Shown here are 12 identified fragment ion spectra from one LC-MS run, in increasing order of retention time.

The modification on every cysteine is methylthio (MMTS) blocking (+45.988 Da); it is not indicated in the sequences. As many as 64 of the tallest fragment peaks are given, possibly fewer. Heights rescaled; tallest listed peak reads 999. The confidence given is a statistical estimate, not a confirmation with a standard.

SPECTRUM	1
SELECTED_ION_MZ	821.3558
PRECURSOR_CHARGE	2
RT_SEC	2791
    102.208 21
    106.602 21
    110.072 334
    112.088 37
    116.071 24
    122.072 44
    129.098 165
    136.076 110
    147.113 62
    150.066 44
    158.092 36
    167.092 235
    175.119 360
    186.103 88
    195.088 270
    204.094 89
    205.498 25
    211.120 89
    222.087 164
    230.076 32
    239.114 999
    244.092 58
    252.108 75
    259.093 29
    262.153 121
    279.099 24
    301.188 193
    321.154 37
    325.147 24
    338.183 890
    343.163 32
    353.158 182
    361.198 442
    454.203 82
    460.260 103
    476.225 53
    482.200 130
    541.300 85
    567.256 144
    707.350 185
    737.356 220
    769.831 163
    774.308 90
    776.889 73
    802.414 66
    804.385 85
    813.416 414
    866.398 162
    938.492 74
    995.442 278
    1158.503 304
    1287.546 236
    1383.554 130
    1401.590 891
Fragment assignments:
175.119  y1
338.183  y2
567.256  y5
737.356  y7
866.398  y8
995.442  y9
1158.503  y10
1287.546  y11
1401.590  y12
769.831  y13++
239.114  b2
353.158  b3
482.200  b4
774.308  b6
158.092  y1-NH3
321.154  y2-NH3
211.120  a2
454.203  a4
230.076  int(GGD)
244.092  int(NE)
252.108  int(HN)
259.093  int(EE)
279.099  int(DY)
343.163  int(LGGD)
110.072  imm H
112.088  imm R-NH3
136.076  imm Y
Peptide: THNEYEEGLGGDYR at M+2 (0.99)
Bond coverage: 10 of 13
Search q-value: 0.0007
Neutral mass: 1640.697 Da (M+2 peak)

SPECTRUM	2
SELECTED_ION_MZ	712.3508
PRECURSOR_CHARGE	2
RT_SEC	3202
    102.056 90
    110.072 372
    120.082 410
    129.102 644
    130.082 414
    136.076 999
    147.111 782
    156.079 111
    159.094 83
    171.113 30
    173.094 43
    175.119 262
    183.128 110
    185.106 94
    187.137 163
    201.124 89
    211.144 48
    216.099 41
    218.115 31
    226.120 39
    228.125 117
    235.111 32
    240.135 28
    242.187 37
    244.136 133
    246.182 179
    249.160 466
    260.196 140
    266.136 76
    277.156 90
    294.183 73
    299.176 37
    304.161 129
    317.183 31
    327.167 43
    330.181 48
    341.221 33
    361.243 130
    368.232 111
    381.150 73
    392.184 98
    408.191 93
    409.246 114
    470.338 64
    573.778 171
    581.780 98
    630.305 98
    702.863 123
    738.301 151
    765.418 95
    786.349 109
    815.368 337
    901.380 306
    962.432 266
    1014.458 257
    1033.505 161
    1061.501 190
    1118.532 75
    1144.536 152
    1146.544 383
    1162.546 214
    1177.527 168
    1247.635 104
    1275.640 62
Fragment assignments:
147.111  y1
246.182  y2
409.246  y3
765.418  y6
1146.544  y9
573.778  y9++
277.156  b2
392.184  b3
786.349  b6
901.380  b7
1014.458  b8
1177.527  b9
129.102  y1-H2O
249.160  a2
102.056  imm E
110.072  imm H
136.076  imm Y
Peptide: YIDEHQDLYVK at M+1 (0.99)
Bond coverage: 8 of 10
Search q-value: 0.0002
Neutral mass: 1422.687 Da (M+1 peak)

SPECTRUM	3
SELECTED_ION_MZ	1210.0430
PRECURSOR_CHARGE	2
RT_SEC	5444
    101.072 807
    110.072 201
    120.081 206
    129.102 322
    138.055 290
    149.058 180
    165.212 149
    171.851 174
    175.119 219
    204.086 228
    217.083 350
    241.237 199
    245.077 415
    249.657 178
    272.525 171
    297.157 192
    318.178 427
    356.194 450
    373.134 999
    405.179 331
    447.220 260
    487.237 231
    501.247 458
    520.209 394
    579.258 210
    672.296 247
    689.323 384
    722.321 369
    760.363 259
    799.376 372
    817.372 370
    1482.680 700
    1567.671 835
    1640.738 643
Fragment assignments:
318.178  y3
447.220  y4
689.323  y6
817.372  y7
1482.680  y12
1640.738  y14
245.077  b2
373.134  b3
520.209  b4
129.102  y1-H2O
672.296  y6-NH3
799.376  y7-H2O
217.083  a2
405.179  int(EQF)
101.072  imm Q
120.081  imm F
Peptide: DEQFEQSAYNFQLQQNEGNK at M+2 (0.90)
Bond coverage: 9 of 19
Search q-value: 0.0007
Neutral mass: 2418.071 Da (M+2 peak)

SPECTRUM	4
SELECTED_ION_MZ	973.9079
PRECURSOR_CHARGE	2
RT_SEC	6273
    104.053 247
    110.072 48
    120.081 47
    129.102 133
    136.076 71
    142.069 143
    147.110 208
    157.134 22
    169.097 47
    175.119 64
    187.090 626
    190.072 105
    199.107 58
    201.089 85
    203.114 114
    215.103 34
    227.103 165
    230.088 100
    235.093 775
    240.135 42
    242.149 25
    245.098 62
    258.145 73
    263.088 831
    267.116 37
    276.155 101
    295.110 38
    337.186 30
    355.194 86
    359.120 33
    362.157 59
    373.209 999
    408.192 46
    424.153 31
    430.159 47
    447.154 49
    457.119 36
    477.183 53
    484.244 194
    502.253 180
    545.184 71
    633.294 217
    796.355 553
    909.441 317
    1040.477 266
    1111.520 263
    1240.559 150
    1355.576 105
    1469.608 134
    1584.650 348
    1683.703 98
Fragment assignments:
147.110  y1
276.155  y2
373.209  y3
502.253  y4
633.294  y5
796.355  y6
909.441  y7
1040.477  y8
1111.520  y9
1240.559  y10
1355.576  y11
1469.608  y12
1584.650  y13
1683.703  y14
263.088  b2
362.157  b3
477.183  b4
129.102  y1-H2O
258.145  y2-H2O
355.194  y3-H2O
484.244  y4-H2O
235.093  a2
199.107  int(EP-CO)
201.089  int(EA)
215.103  int(VD)
227.103  int(EP)
267.116  int(YM-CO)
295.110  int(YM)
359.120  int(NDE)
408.192  int(MIY)
424.153  int(YME)
430.159  int(NDEA)
447.154  int(DEAM)
104.053  imm M
136.076  imm Y
Peptide: MMVDNDEAMIYMEPEK at M+1 (0.99)
Bond coverage: 14 of 15
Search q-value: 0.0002
Neutral mass: 1945.801 Da (M+1 peak)

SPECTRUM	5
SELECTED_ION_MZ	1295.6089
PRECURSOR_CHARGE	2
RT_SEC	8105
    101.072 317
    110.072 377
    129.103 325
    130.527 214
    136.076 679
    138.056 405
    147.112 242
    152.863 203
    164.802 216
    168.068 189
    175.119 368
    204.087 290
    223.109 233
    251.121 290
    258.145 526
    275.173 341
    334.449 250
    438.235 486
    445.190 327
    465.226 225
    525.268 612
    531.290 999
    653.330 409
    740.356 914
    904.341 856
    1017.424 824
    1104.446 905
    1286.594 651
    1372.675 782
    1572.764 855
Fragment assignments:
147.112  y1
275.173  y2
438.235  y3
525.268  y4
653.330  y5
740.356  y6
1372.675  y11
1572.764  y13
904.341  b8
1017.424  b9
1104.446  b10
129.103  y1-H2O
258.145  y2-NH3
251.121  a2
1286.594  p-NH3++
101.072  imm Q
110.072  imm H
136.076  imm Y
Peptide: MFMGDNAHLSIINEYLSQSYQK at M+1 (0.90)
Bond coverage: 10 of 21
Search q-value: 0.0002
Neutral mass: 2589.203 Da (M+1 peak)

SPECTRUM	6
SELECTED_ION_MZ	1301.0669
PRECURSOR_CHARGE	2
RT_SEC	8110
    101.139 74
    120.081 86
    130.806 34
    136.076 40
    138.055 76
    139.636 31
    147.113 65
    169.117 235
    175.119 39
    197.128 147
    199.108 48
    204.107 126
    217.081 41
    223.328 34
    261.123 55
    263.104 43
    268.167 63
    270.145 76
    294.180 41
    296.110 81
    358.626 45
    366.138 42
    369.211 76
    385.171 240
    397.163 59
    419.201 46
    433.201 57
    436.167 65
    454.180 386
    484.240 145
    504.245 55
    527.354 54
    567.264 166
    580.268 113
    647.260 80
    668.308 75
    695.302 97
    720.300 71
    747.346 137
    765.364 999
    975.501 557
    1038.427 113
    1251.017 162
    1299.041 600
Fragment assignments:
147.113  y1
296.110  y2
454.180  y4
567.264  y5
668.308  y6
765.364  y7
975.501  y9
1251.017  y22++
197.128  b2
268.167  b3
369.211  b4
484.240  b5
436.167  y4-H2O
199.108  int(PT)
217.081  int(TD)
263.104  int(DF)
270.145  int(PAT)
385.171  int(PATD)
120.081  imm F
Peptide: VPATDFDDEFDDEEPLPTIGTCK at M+1 (0.90)
Bond coverage: 12 of 22
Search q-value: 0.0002
Neutral mass: 2600.119 Da (M+1 peak)

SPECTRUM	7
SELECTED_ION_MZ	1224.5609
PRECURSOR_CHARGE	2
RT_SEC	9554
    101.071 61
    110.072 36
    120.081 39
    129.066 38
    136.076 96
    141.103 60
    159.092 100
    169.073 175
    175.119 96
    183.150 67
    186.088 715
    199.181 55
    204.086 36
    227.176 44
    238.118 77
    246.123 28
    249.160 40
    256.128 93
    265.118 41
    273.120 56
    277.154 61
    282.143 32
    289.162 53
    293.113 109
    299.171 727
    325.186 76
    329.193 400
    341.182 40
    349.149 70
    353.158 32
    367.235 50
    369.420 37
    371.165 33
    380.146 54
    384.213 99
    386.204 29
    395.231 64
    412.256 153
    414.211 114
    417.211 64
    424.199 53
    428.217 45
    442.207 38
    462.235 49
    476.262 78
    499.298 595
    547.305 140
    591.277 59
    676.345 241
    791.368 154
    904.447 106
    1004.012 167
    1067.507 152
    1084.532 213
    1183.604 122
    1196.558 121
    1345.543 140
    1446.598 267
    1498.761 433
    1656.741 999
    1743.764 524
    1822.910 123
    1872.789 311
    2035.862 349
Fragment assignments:
175.119  y1
329.193  y3
476.262  y4
547.305  y5
676.345  y6
791.368  y7
904.447  y8
1067.507  y9
1196.558  y10
1345.543  y11
1446.598  y12
1743.764  y15
1872.789  y16
2035.862  y17
186.088  b2
299.171  b3
412.256  b4
1656.741  b14
282.143  b3-NH3
395.231  b4-NH3
199.181  int(LI-CO)
227.176  int(LI)
249.160  int(IY-CO)
265.118  int(YE-CO)
277.154  int(IY)
293.113  int(YE)
380.146  int(YES)
101.071  imm Q
120.081  imm F
136.076  imm Y
Peptide: GQLIYESPITCEYLDEAFPGR at M+1 (0.99)
Bond coverage: 16 of 20
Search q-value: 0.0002
Neutral mass: 2447.107 Da (M+1 peak)

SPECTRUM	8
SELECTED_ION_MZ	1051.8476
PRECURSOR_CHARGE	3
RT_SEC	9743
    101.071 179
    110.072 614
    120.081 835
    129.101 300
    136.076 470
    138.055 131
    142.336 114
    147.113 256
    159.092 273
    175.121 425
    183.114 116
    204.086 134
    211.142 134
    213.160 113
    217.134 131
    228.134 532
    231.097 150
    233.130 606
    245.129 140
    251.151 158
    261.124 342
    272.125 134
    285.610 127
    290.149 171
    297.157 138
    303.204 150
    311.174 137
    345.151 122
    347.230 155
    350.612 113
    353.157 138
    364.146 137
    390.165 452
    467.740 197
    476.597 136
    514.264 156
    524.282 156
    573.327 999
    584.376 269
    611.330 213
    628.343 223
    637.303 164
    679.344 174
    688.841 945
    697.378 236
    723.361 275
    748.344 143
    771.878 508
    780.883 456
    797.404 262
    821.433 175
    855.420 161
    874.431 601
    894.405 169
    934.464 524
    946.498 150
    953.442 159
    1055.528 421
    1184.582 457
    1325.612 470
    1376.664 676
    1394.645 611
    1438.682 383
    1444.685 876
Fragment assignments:
147.113  y1
347.230  y3
573.327  y5
821.433  y7
1055.528  y9
1184.582  y10
1444.685  y12
228.134  b2
611.330  b5
797.404  b6
934.464  b7
467.740  b7++
524.282  b8++
1376.664  b11
688.841  b11++
780.883  b13++
129.101  y1-H2O
771.878  b13-H2O++
1394.645  b23-NH3++
213.160  int(IV)
217.134  int(FP-CO)
233.130  int(PY-CO)
245.129  int(FP)
251.151  int(HI)
261.124  int(PY)
390.165  int(PYE)
110.072  imm H
120.081  imm F
136.076  imm Y
159.092  imm W
Peptide: LNVFHWHIVDDPSFPYESFTFPELSK at M+2 (0.99)
Bond coverage: 14 of 25
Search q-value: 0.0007
Neutral mass: 3152.521 Da (M+2 peak)

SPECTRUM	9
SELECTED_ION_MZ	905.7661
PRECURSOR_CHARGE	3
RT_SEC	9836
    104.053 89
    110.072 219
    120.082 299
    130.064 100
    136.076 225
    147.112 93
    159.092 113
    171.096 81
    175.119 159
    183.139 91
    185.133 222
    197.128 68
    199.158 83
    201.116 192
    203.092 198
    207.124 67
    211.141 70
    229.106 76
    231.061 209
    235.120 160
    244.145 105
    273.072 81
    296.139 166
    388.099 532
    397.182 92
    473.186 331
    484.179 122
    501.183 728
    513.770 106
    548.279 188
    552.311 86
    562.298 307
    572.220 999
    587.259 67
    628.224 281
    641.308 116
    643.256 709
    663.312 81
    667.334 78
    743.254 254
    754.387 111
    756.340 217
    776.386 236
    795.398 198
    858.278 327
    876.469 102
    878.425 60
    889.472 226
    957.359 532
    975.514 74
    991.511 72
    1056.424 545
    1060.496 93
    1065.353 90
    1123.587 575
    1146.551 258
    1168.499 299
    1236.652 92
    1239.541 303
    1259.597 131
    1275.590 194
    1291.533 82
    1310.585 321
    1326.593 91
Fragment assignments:
175.119  y1
548.279  y6
663.312  y7
776.386  y8
889.472  y9
513.770  y10++
1123.587  y11
562.298  y11++
1065.353  b9
1291.533  b11
110.072  imm H
Peptide: TTCDAHQLCIISVLPHILDTGASGR at M+2 (0.90)
Bond coverage: 9 of 24
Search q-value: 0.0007
Neutral mass: 2714.276 Da (M+2 peak)

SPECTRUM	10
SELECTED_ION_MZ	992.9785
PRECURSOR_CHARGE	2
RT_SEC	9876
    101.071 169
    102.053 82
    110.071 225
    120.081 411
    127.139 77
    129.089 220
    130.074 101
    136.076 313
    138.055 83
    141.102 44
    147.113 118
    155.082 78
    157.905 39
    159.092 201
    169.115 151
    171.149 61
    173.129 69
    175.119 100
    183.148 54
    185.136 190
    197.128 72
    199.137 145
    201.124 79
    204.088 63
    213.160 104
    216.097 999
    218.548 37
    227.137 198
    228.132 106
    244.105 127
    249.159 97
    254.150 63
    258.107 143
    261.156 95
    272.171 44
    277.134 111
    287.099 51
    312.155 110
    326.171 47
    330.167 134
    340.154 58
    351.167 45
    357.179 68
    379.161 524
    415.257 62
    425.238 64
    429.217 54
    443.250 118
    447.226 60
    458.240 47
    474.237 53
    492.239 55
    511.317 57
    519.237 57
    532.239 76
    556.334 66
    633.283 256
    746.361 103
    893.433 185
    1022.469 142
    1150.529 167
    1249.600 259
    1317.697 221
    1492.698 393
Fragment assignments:
147.113  y1
261.156  y2
519.237  y4
633.283  y5
746.361  y6
893.433  y7
1022.469  y8
1150.529  y9
1249.600  y10
1492.698  y12
216.097  b2
379.161  b3
492.239  b4
474.237  b4-H2O
532.239  b5-NH3
351.167  a3
228.132  int(VQ)
244.105  int(GW)
258.107  int(QE)
101.071  imm Q
102.053  imm E
120.081  imm F
136.076  imm Y
159.092  imm W
Peptide: TNYIGWVQEFLNEENK at M+1 (0.99)
Bond coverage: 12 of 15
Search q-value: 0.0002
Neutral mass: 1983.942 Da (M+1 peak)

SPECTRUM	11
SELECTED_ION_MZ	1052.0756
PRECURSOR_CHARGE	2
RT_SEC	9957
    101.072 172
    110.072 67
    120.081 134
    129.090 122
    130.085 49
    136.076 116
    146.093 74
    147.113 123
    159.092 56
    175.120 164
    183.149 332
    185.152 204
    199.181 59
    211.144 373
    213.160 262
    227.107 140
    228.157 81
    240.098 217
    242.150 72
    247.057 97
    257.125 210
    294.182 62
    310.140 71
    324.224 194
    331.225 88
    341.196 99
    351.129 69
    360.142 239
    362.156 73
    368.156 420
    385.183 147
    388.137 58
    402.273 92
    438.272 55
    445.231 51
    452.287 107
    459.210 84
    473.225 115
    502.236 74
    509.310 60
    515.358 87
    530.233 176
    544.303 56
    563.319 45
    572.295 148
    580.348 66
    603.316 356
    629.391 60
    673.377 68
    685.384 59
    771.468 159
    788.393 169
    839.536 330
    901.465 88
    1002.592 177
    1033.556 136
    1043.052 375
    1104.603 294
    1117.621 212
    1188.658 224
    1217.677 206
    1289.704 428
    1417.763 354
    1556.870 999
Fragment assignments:
147.113  y1
402.273  y4
515.358  y5
629.391  y6
839.536  y8
1002.592  y9
1117.621  y10
1188.658  y11
1289.704  y12
1417.763  y13
213.160  b2
362.156  b3
459.210  b4
572.295  b5
685.384  b6
130.085  y1-NH3
544.303  a5
1043.052  p-NH3++
360.142  int(LCP)
438.272  int(PINL)
452.287  int(PIIQ)
473.225  int(LCPI)
509.310  int(PINLA)
580.348  int(PINLAA)
101.072  imm Q
136.076  imm Y
Peptide: VLCPIIQTADYPINLAAIK at M+1 (0.99)
Bond coverage: 14 of 18
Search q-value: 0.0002
Neutral mass: 2102.137 Da (M+1 peak)

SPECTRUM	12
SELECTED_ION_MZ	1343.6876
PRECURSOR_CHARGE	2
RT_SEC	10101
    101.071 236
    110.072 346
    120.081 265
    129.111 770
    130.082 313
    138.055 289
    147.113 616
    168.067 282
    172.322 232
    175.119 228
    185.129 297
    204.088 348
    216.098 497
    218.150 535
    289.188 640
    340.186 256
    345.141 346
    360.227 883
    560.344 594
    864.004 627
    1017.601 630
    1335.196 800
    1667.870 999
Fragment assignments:
147.113  y1
218.150  y2
289.188  y3
360.227  y4
560.344  y6
216.098  b2
345.141  b3
101.071  imm Q
Peptide: SQEEELEDLRDQIAQLEVSLAAAK at M+1 (0.90)
Bond coverage: 7 of 23
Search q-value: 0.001
Neutral mass: 2685.361 Da (M+1 peak)

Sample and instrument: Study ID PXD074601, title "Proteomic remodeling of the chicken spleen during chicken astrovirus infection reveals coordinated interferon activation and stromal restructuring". The biological source of the sample is Gallus gallus. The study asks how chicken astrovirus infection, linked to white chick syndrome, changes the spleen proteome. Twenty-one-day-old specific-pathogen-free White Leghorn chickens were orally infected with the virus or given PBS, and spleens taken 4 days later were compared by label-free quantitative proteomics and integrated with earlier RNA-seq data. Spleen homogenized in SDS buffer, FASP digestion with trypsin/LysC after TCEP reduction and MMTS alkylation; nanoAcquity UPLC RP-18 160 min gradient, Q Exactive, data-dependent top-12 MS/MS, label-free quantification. The sample: strain: specific-pathogen-free White Leghorn; material: spleen; time: 4 days post-infection. Digestion: trypsin. Spectrometer: Q Exactive.